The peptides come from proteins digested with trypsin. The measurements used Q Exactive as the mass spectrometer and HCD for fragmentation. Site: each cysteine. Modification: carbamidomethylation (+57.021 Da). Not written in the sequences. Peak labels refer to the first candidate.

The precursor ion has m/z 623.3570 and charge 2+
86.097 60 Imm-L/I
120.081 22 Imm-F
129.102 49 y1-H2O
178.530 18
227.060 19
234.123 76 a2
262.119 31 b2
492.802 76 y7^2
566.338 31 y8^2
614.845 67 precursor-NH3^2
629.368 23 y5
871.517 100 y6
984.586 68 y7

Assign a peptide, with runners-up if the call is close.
{"NFLK(+114.04)QRPTK": 0.99}